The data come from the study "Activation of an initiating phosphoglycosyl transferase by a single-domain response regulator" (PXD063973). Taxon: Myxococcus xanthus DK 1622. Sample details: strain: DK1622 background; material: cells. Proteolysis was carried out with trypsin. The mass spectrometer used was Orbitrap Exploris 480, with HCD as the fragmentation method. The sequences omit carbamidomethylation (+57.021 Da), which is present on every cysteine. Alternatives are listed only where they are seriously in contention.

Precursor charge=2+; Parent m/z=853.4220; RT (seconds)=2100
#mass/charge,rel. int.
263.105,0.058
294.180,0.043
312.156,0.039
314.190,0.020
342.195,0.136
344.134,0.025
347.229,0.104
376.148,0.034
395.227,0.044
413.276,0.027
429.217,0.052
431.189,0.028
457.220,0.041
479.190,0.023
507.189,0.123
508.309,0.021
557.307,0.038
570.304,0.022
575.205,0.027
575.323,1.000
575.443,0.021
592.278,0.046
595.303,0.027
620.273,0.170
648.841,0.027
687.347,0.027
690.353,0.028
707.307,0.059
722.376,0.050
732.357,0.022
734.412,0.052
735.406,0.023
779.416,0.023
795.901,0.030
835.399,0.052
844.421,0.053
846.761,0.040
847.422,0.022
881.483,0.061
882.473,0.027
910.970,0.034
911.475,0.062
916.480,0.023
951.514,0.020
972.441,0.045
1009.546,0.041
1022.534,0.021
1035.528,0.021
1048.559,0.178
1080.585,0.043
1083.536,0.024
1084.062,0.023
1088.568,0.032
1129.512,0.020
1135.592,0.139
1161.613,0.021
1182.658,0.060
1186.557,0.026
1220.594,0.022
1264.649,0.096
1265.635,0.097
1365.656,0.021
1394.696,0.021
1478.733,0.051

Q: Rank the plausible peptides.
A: DFFDTAKFPEITFK
How sure: 0.90
Runners-up: n/a

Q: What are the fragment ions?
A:
294.180	y2
395.227	y3
508.309	y4
734.412	y6
881.483	y7
648.841	y11²⁺
722.376	y12²⁺
795.901	y13²⁺
263.105	b2
972.441	b8
507.189	b4-H2O
844.421	precursor-H2O²⁺

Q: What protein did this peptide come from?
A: YceI-like family protein (MXAN_5877, Q1D009), residues 92 to 105.